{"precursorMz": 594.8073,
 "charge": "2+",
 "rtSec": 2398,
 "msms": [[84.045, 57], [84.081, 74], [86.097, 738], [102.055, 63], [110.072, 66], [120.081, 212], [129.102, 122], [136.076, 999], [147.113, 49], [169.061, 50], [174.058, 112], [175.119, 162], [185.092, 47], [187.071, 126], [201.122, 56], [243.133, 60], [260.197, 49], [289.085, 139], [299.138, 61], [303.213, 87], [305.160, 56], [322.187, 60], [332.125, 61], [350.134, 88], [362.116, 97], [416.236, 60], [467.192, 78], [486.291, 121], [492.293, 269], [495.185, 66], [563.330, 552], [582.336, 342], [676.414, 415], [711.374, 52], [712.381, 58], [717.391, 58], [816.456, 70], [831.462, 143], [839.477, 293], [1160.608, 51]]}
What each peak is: 175.119 = y1 +R, 322.187 = y2 +F, 492.293 = y4 +GI, 563.330 = y5 +A, 676.414 = y6 +L, 839.477 = y7 +Y, 187.071 = b2 +EG, 350.134 = b3 +Y, 305.160 = y2-NH3, 169.061 = b2-H2O, 332.125 = b3-H2O, 495.185 = b4-H2O, 102.055 = a1, 84.045 = Imm-E-H2O, 86.097 = Imm-L/I, 120.081 = Imm-F, 136.076 = Imm-Y
Peptide call: EGYYLAGIFR
How sure: confident, 99%
Modifications: none | Monoisotopic mass: 1187.5975 Da | Share of listed intensity explained: 68% | Bonds covered: 7 of 9 | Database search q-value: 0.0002 | From protein: Uncharacterized protein (pdam_00017406, A0A3M6V513) | Location: 2626-2635 | Observed mass: 1187.600 Da

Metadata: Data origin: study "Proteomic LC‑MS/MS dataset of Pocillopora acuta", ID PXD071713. This sample is of Pocillopora acuta origin. The sample: material: whole larvae (pool of 10); time: stage 4 settler. The proteins underwent trypsin digestion. Instrument: Q Exactive HF (fragmentation by HCD).